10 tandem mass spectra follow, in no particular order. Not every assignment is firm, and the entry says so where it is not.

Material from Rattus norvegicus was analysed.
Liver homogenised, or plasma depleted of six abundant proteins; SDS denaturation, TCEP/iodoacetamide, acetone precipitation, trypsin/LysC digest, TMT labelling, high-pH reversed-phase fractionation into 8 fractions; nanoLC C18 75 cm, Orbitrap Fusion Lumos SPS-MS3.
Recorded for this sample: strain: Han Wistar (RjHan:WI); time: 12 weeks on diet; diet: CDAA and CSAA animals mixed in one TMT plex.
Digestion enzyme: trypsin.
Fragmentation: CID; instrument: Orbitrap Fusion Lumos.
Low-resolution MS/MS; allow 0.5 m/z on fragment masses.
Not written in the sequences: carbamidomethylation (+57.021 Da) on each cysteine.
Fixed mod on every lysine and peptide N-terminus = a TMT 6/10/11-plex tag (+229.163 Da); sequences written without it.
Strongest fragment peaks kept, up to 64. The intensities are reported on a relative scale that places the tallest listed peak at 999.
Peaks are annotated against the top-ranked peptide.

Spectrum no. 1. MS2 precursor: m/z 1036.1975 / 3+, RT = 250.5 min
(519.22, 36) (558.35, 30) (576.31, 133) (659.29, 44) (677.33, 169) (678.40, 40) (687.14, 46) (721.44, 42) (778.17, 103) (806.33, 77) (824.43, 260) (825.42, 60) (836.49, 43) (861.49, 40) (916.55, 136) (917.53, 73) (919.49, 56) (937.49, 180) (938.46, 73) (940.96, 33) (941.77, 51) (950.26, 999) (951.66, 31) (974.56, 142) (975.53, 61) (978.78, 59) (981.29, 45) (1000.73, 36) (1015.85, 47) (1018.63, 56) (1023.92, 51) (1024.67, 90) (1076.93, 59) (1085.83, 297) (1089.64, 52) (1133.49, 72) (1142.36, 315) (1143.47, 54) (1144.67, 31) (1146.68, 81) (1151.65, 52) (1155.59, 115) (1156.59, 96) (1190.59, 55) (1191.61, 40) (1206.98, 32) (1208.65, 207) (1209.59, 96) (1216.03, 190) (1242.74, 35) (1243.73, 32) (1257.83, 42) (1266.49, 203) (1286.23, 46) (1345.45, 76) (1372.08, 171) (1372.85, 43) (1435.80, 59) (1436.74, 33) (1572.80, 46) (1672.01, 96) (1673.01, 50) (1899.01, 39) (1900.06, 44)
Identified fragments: {"y5": 519.22, "y6": 576.31, "y7": 677.33, "y8": 824.43, "y9": 937.49, "y11": 1151.65, "y12": 1208.65, "y14": 1435.80, "y19²⁺": 981.29, "b5": 861.49, "b6": 974.56, "b7": 1089.64, "b8": 1146.68, "b9": 1243.73, "b12": 1572.80, "b13": 1672.01, "b13²⁺": 836.49, "b15": 1899.01, "b15²⁺": 950.26, "b16²⁺": 978.78, "b18²⁺": 1085.83, "b19²⁺": 1142.36, "b20²⁺": 1216.03, "b21²⁺": 1266.49, "b23²⁺": 1345.45, "y6-H2O": 558.35, "y7-H2O": 659.29, "y8-H2O": 806.33, "y9-H2O": 919.49, "y10-H2O": 1018.63, "y12-H2O": 1190.59, "b24-H2O²⁺": 1372.08, "y7 iso1": 678.40, "y8 iso1": 825.42, "y9 iso1": 938.46, "b6 iso1": 975.53, "y12 iso1": 1209.59, "y14 iso1": 1436.74, "b13 iso1": 1673.01, "b15 iso1": 1900.06}
Assignment: LFENQLN(+0.98)GPESIVNIGDVLFTGTADGR
P(correct): 0.95
Alternatives: nothing close
PTMs: deamidation on N7
Chemical formula: C134[13C]4H217N34[15N]O46
Precursor neutral mass: 3105.571 Da

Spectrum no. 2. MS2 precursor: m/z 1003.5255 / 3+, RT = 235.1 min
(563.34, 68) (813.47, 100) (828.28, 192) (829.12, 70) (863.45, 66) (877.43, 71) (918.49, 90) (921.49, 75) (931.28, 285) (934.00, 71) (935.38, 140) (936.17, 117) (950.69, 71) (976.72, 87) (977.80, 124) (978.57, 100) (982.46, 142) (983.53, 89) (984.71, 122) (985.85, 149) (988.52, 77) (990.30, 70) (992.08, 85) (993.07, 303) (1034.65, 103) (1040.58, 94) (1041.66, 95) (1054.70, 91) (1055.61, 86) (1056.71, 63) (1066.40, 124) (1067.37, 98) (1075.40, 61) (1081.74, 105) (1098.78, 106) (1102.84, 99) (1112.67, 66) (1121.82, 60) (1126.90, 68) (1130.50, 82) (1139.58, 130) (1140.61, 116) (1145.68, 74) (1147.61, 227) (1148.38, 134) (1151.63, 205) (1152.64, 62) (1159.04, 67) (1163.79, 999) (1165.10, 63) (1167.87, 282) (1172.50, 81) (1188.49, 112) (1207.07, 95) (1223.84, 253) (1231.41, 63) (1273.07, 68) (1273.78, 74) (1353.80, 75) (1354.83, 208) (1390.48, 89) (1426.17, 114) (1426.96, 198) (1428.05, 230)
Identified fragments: {"y5": 813.47, "y7": 1054.70, "y8": 1167.87, "y9": 1353.80, "y13²⁺": 935.38, "y14²⁺": 984.71, "y15²⁺": 1066.40, "y16²⁺": 1130.50, "b3": 563.34, "b5": 877.43, "b6": 1040.58, "b7": 1139.58, "b11²⁺": 828.28, "b13²⁺": 977.80, "b16²⁺": 1126.90, "b17²⁺": 1207.07, "b7 iso1": 1140.61}
Assignment: AYVWQYVPFRDWILQGCYGK via the M+1 peak
P(correct): 0.80
Alternatives: AYVWQ(+0.98)YVPFRDWILQGCYGK (prob. 0.10)
Either deamidation, or the instrument picked a heavier isotope.
Precursor neutral mass: 3007.555 Da (M+1 peak)

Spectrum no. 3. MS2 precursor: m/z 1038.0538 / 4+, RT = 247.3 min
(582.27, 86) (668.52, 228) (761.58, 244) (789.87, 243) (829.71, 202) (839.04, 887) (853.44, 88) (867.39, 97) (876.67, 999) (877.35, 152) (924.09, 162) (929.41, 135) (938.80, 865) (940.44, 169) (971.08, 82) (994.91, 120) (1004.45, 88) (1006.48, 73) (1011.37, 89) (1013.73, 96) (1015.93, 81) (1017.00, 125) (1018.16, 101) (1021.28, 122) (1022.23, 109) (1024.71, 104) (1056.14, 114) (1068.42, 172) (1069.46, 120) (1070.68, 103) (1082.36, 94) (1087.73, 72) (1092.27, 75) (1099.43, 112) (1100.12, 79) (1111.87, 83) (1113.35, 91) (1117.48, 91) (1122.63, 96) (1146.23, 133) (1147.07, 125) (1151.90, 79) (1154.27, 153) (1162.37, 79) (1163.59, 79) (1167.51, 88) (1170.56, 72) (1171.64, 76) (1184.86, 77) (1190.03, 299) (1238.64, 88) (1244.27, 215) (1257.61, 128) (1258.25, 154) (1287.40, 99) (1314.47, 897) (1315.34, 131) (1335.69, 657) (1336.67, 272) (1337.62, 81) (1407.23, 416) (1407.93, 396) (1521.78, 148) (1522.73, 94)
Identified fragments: {"y4": 582.27, "y7": 853.44, "y8": 940.44, "y9": 1068.42, "y10": 1167.51, "y11": 1238.64, "y12": 1335.69, "y13": 1521.78, "y13²⁺": 761.58, "b15²⁺": 1257.61, "b15³⁺": 839.04, "b16²⁺": 1314.47, "b16³⁺": 876.67, "b17²⁺": 1407.23, "b17³⁺": 938.80, "b18³⁺": 971.08, "b19³⁺": 994.91, "b26³⁺": 1244.27, "b27³⁺": 1287.40, "b2-H2O or y12²⁺": 668.52, "y9 iso1": 1069.46, "y12 iso1": 1336.67, "y13 iso1": 1522.73}
Assignment: KVFIEDVSKEFVEEFIWPAVQSSALYEDR via the M+1 peak
P(correct): 0.25
Alternatives: another sequence or form (prob. 0.75)
Precursor neutral mass: 4148.186 Da (M+1 peak)

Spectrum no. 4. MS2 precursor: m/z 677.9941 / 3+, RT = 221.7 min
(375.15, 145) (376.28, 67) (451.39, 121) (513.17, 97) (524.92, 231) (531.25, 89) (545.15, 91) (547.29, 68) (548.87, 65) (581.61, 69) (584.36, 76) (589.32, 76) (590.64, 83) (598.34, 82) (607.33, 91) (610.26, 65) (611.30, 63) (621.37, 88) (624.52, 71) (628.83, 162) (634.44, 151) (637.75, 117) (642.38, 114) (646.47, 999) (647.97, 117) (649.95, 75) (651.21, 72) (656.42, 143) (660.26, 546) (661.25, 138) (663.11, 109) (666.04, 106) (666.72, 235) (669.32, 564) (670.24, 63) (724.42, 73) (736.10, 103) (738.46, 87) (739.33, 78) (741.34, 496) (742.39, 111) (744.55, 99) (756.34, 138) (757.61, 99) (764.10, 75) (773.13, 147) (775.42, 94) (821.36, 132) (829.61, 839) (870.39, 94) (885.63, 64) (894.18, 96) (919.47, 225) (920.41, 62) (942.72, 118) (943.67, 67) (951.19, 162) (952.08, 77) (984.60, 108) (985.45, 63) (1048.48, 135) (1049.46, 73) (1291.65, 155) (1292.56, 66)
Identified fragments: {"y3": 375.15, "y5": 545.15, "y7": 741.34, "y8": 870.39, "y9": 984.60, "b3": 669.32, "b4": 756.34, "b5": 919.47, "b6": 1048.48, "b8": 1291.65, "b8²⁺": 646.47, "b10²⁺": 744.55, "b11²⁺": 773.13, "b12²⁺": 829.61, "b13²⁺": 894.18, "b14²⁺": 951.19, "y7-NH3": 724.42, "b3 iso1": 670.24, "y7 iso1": 742.39, "b5 iso1": 920.41, "y9 iso1": 985.45, "b6 iso1": 1049.46, "b8 iso1": 1292.56}
Assignment: EFYSYENEPVGIENL
P(correct): 0.99
Alternatives: nothing close
PTMs: only the fixed ones
Chemical formula: C90[13C]4H135N18[15N]O31
Precursor neutral mass: 2030.960 Da
Cleavage: one end was not made by the enzyme

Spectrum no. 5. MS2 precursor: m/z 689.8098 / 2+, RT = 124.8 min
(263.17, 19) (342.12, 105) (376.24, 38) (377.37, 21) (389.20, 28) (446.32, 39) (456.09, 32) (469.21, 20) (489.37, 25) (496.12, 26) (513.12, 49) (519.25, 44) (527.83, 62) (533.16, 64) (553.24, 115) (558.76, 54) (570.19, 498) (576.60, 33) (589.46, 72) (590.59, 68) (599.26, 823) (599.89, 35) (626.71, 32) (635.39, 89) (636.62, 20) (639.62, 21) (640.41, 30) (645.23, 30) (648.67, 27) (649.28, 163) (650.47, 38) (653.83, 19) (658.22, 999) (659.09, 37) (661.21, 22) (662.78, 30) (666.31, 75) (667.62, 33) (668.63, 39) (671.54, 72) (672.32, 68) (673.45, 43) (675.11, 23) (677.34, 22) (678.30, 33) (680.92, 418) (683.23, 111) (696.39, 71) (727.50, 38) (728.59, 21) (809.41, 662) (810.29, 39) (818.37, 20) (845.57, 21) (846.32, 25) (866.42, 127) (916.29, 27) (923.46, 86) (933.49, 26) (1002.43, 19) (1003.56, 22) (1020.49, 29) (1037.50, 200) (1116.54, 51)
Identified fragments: {"y2": 342.12, "y3": 456.09, "y4": 513.12, "y5": 570.19, "y6": 683.23, "y7": 846.32, "y8": 933.49, "b2": 446.32, "b4": 696.39, "b5": 809.41, "b6": 866.42, "b7": 923.46, "b8": 1037.50, "y4-NH3": 496.12, "y5-NH3": 553.24, "y6-NH3": 666.31, "y8-NH3": 916.29, "b4-H2O": 678.30, "b8-NH3": 1020.49, "prec-H2O²⁺": 680.92, "b5 iso1": 810.29}
Assignment: SESYIGGNCY
P(correct): 0.99
Alternatives: nothing close
PTMs: only the fixed ones
Chemical formula: C56[13C]4H88N13[15N]O21S
Precursor neutral mass: 1377.605 Da
Cleavage: one end was not made by the enzyme

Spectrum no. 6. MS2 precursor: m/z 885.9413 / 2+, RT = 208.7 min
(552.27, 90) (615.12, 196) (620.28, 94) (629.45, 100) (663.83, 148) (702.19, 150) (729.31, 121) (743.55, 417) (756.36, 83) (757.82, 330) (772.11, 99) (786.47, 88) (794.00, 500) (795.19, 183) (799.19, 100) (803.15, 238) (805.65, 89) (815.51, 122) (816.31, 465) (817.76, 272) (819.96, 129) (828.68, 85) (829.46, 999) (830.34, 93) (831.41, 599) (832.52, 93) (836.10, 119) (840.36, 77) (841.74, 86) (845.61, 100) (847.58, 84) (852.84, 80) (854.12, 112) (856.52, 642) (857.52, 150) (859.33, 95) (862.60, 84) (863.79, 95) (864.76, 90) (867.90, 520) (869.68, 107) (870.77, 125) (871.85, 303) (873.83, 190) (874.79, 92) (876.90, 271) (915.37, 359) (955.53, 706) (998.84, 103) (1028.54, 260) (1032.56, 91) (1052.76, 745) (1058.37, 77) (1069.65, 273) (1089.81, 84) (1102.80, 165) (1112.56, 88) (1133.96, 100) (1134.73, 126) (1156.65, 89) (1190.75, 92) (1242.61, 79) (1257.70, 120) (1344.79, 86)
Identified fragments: {"y5": 615.12, "y6": 702.19, "y7": 816.31, "y8": 915.37, "y9": 1028.54, "y11": 1242.61, "b5": 743.55, "b6": 856.52, "b7": 955.53, "b8": 1069.65, "b9": 1156.65, "b10": 1257.70, "b11": 1344.79, "prec-H2O²⁺": 876.90, "b6 iso1": 857.52}
Assignment: EVADVIVNSTSCTF
P(correct): 0.99
Alternatives: nothing close
PTMs: only the fixed ones
Chemical formula: C73[13C]4H124N17[15N]O27S
Precursor neutral mass: 1769.868 Da
Cleavage: one end was not made by the enzyme

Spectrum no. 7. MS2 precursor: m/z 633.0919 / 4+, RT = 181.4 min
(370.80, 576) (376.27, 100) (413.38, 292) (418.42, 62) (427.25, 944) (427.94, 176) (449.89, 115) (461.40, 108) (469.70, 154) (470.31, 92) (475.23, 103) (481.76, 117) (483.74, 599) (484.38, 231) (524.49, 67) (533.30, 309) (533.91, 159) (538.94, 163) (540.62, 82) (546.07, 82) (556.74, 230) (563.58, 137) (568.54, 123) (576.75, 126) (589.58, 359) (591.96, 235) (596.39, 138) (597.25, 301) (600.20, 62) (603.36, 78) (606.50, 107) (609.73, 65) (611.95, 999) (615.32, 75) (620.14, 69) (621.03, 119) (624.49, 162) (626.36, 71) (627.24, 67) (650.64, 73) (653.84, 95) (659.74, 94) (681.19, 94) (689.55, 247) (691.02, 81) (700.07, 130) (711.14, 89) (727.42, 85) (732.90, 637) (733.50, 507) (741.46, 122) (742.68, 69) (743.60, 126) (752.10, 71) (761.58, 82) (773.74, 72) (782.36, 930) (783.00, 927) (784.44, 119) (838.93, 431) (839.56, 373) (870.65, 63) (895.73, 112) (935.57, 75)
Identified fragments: {"y7²⁺": 538.94, "y9²⁺": 653.84, "y10²⁺": 689.55, "y11²⁺": 732.90, "y12²⁺": 782.36, "y13²⁺": 838.93, "y14²⁺": 895.73, "b4": 626.36, "b5²⁺": 370.80, "b6²⁺": 427.25, "b7²⁺": 483.74, "b8²⁺": 533.30, "b9²⁺": 576.75, "b12²⁺": 727.42, "b10-H2O²⁺": 603.36}
Assignment: SHDGNLLVSADDFGKVHLF
P(correct): 0.99
Alternatives: nothing close
PTMs: only the fixed ones
Chemical formula: C109[13C]8H179N27[15N]2O33
Precursor neutral mass: 2528.338 Da
Cleavage: one end was not made by the enzyme

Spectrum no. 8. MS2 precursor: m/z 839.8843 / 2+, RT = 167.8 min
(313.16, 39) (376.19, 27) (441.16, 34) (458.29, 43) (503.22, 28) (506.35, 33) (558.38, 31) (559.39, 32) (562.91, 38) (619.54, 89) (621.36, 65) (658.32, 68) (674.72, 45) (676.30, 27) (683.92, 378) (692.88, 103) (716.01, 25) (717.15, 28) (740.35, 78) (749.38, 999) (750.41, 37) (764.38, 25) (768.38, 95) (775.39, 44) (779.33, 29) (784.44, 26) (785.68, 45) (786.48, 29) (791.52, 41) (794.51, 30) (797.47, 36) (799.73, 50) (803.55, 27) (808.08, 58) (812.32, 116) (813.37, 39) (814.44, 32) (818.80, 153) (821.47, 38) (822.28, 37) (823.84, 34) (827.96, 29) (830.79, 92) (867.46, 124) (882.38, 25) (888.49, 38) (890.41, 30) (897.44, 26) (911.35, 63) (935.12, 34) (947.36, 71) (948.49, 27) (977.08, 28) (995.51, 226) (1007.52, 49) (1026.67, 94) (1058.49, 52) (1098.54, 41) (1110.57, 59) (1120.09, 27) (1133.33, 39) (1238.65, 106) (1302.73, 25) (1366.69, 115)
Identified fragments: {"y2": 313.16, "y3": 441.16, "y6": 812.32, "y7": 911.35, "y8": 1058.49, "b2": 458.29, "b3": 621.36, "b4": 768.38, "b5": 867.46, "b6": 995.51, "b7": 1110.57, "b8": 1238.65, "b9": 1366.69, "a4": 740.35, "prec-H2O²⁺": 830.79, "y6 iso1": 813.37}
Assignment: DLYM(+15.99)VQDQQMY
P(correct): 0.99
Alternatives: nothing close
PTMs: oxidation on M4
Chemical formula: C70[13C]4H112N15[15N]O24S2
Precursor neutral mass: 1677.754 Da
Cleavage: one end was not made by the enzyme

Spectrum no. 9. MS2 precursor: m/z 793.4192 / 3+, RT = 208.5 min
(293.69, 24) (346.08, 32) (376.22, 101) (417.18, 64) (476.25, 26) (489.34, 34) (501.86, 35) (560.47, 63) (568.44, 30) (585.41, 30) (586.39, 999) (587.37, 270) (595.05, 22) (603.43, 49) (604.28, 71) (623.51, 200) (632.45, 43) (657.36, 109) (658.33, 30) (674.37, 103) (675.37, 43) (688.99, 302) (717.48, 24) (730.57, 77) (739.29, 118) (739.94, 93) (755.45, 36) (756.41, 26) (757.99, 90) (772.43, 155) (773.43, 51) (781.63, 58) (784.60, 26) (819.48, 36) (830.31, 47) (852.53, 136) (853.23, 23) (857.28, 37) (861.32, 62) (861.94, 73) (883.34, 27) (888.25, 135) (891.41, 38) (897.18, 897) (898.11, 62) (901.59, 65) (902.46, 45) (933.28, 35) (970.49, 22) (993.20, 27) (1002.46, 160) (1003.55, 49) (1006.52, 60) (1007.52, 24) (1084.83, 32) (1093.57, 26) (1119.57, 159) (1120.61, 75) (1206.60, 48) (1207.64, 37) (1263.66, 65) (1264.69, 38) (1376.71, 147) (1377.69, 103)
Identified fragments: {"y1": 376.22, "y2": 489.34, "y3": 586.39, "y3²⁺": 293.69, "y4": 657.36, "y5": 772.43, "y6": 901.59, "y7": 1002.46, "y7²⁺": 501.86, "b2": 476.25, "b6": 891.41, "b7": 1006.52, "b8": 1119.57, "b9": 1206.60, "b10": 1263.66, "b10²⁺": 632.45, "b11": 1376.71, "b11²⁺": 688.99, "b12²⁺": 739.29, "b15²⁺": 897.18, "y3-H2O": 568.44, "y5-NH3": 755.45, "b10-H2O²⁺": 623.51, "b14-H2O²⁺": 852.53, "y3 iso1": 587.37, "y4 iso1": 658.33, "y5 iso1": 773.43, "y6 iso1": 902.46, "y7 iso1": 1003.55, "b7 iso1": 1007.52, "b8 iso1": 1120.61, "b9 iso1": 1207.64, "b10 iso1": 1264.69, "b11 iso1": 1377.69}
Assignment: VFNN(+0.98)DADLSGITEDAPLK
P(correct): 0.45
Alternatives: VFN(+0.98)NDADLSGITEDAPLK (prob. 0.45)
Positional isomers that this scan does not fully resolve.
Precursor neutral mass: 2377.236 Da

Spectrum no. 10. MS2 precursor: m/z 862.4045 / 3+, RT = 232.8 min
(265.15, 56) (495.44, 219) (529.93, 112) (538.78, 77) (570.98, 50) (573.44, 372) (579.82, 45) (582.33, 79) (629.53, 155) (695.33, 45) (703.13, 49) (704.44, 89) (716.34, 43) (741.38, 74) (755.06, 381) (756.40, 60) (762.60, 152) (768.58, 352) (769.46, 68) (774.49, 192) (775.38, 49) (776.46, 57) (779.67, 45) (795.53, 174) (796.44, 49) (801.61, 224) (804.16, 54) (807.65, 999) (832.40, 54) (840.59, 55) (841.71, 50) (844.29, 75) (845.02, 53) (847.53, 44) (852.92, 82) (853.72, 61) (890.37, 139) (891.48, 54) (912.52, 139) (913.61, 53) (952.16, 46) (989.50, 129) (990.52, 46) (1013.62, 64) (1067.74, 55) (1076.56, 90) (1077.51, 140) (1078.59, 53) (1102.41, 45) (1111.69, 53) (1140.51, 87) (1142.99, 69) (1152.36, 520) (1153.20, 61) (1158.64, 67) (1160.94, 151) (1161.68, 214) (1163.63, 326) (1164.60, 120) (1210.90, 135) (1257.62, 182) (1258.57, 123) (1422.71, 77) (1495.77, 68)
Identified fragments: {"y2": 265.15, "y6": 695.33, "y10": 1077.51, "y13": 1422.71, "b7": 890.37, "b8": 989.50, "b8²⁺": 495.44, "b9": 1076.56, "b10": 1163.63, "b12²⁺": 704.44, "b13²⁺": 755.06, "b15²⁺": 852.92, "b20²⁺": 1111.69, "b21²⁺": 1160.94, "b22²⁺": 1210.90, "b21-H2O²⁺": 1152.36, "b7 iso1": 891.48, "b8 iso1": 990.52, "y10 iso1": 1078.59, "b10 iso1": 1164.60}
Assignment: SGQGDSEVSSPFTPVADEDSVVF
P(correct): 0.90
Alternatives: nothing close
PTMs: only the fixed ones
Chemical formula: C109[13C]4H170N25[15N]O43
Precursor neutral mass: 2584.192 Da
Cleavage: one end was not made by the enzyme